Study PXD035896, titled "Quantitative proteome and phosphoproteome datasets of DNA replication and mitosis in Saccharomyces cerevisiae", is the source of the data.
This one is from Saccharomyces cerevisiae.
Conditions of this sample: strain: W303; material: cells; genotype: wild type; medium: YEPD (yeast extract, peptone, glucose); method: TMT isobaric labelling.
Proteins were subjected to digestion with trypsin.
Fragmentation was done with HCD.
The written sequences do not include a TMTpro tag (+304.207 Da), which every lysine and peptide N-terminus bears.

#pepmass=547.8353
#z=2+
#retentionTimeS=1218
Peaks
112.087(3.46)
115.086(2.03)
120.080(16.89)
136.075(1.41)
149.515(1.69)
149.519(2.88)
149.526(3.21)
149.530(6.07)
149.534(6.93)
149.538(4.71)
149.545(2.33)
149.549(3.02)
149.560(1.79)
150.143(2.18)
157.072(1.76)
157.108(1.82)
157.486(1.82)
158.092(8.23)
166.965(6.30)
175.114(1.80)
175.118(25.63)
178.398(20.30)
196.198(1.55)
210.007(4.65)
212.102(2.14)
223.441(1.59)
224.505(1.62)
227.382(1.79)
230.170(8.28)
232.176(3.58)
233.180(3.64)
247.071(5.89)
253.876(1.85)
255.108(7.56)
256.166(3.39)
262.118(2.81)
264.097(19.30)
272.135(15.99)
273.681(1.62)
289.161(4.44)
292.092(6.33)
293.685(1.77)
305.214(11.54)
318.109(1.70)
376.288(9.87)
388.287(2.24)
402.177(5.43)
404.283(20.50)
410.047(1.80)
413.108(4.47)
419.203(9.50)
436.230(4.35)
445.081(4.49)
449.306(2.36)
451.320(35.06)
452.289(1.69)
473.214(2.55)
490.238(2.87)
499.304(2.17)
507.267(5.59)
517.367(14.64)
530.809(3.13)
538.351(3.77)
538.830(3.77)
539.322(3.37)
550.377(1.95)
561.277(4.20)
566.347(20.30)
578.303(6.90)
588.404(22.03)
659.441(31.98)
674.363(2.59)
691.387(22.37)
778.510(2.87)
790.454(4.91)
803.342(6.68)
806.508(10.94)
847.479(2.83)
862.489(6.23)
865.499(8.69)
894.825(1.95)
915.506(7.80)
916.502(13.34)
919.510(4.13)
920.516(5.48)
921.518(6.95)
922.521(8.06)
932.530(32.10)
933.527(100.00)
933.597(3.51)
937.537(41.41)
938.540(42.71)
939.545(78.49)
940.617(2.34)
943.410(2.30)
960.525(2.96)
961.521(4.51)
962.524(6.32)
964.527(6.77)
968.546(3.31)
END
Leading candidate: VIAAFNR
Confidence in the match: confident, 99%
PTMs: only the fixed ones | Molecular formula: C44[13C]7H84N12[15N]2O12 | Calculated monoisotopic mass: 1093.6569 Da | Precursor error: -0.7 ppm | Explained intensity: 30% | Bond coverage: 6 of 6 | Protein: Uncharacterized protein YMR315W (YMR315W, Q04869) | Position in protein: 32-38 | Neutral mass: 1093.656 Da | Order not shown by the fragments: none
Ion assignments:
* 112.087 = immonium R-NH3
* 120.080 = immonium F
* 157.108 = y_1-H2O+
* 158.092 = y_1-NH3+
* 175.118 = y_1+
* 256.166 = int. IAA
* 272.135 = y_2-NH3+
* 289.161 = y_2+
* 305.214 = tag ion
* 376.288 = a_1+
* 404.283 = b_1+
* 419.203 = y_3-NH3+
* 436.230 = y_3+
* 490.238 = y_4-NH3+
* 507.267 = y_4+
* 517.367 = b_2+
* 538.830 = p-H2O++
* 539.322 = p-NH3++
* 561.277 = y_5-NH3+
* 578.303 = y_5+
* 588.404 = b_3+
* 659.441 = b_4+
* 674.363 = y_6-NH3+
* 691.387 = y_6+
* 778.510 = a_5+
* 806.508 = b_5+